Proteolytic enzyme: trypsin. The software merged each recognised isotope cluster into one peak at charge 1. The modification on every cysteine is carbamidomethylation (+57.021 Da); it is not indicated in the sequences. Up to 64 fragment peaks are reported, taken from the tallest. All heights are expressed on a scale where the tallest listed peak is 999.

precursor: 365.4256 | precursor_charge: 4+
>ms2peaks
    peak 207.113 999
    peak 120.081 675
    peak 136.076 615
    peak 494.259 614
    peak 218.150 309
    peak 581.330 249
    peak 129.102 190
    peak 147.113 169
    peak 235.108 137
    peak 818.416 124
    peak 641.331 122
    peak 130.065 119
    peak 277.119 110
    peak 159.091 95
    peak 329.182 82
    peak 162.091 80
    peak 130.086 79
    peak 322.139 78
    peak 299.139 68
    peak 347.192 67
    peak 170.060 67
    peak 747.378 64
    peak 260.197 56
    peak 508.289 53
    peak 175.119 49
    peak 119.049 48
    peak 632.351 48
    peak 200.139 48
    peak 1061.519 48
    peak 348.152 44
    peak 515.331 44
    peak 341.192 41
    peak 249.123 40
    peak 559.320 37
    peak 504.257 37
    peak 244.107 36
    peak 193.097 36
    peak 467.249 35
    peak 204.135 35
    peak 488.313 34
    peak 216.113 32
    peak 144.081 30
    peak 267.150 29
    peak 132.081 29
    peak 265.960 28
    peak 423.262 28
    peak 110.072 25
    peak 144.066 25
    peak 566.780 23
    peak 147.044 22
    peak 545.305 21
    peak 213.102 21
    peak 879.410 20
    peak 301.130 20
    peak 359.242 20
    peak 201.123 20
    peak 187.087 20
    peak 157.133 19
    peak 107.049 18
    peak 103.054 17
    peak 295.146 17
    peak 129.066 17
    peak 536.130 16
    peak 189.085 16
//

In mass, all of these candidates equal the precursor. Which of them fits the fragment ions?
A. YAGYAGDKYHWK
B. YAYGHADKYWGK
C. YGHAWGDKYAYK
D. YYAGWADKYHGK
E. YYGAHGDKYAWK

Best fit: D

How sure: very high, 99%
Assigned peaks:
ion	m/z
y1	147.113
y2	204.135
y3	341.192
y4	504.257
y5	632.351
y6	747.378
y7	818.416
y9	1061.519
y10^2+	566.780
y1-H2O	129.102
y1-NH3	130.086
a2	299.139
Imm-H	110.072
Imm-Y	136.076
Imm-W	159.091